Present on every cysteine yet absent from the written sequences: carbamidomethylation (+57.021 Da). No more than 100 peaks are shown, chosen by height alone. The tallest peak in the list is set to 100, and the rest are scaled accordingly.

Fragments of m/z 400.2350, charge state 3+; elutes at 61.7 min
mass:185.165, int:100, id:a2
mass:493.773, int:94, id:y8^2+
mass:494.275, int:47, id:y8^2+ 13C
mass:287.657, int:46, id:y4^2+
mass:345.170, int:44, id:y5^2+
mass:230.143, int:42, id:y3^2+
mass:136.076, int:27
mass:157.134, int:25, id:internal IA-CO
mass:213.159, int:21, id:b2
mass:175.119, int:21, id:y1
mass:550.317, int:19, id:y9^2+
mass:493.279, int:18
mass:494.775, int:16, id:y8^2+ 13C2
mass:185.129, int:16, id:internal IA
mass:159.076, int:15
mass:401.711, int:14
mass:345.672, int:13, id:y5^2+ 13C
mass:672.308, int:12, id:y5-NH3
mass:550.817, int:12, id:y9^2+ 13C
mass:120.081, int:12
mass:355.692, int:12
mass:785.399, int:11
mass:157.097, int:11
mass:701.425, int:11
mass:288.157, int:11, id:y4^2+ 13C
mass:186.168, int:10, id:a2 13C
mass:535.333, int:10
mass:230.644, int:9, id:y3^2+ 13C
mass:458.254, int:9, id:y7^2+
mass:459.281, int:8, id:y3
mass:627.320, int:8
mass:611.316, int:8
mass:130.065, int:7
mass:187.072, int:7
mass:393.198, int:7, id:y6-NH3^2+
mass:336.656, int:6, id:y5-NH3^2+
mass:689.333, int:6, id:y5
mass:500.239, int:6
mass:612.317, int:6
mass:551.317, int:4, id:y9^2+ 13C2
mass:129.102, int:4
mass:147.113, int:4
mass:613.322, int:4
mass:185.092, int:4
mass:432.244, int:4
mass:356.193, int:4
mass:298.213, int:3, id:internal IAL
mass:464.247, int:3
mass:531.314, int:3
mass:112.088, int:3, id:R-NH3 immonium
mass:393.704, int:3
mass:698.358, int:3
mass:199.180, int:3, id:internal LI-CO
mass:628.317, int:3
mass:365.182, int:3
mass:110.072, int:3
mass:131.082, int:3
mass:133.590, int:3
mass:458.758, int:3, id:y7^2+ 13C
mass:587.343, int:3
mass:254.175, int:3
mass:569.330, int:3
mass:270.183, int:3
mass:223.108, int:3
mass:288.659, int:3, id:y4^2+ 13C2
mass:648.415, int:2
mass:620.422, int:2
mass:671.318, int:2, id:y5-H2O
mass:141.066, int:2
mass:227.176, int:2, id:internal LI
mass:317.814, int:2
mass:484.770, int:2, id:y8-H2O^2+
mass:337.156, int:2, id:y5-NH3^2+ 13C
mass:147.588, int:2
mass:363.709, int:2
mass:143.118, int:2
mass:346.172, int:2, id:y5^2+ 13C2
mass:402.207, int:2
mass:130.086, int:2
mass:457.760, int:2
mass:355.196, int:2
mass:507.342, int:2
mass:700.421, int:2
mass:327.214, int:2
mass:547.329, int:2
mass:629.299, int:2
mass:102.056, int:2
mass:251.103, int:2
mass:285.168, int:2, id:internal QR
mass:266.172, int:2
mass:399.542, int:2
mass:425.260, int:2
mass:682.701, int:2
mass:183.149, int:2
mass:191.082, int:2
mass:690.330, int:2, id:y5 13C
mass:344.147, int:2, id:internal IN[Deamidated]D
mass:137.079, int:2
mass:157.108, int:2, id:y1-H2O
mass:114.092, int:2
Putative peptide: VIALIN[Deamidated]DQRR, probability 0.98
Modifications: deamidation on N6; Chemical formula: C51H91N17O16; Precursor mass error: +0.2 ppm; Matched intensity: 68%; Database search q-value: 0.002; Neutral mass: 1197.683 Da

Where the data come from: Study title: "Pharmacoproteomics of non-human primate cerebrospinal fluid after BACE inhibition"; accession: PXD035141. Organism of origin: Macaca mulatta. Recorded for this sample: material: cerebrospinal fluid. Digestion was done with trypsin. MS/MS on Q Exactive, fragmentation by HCD.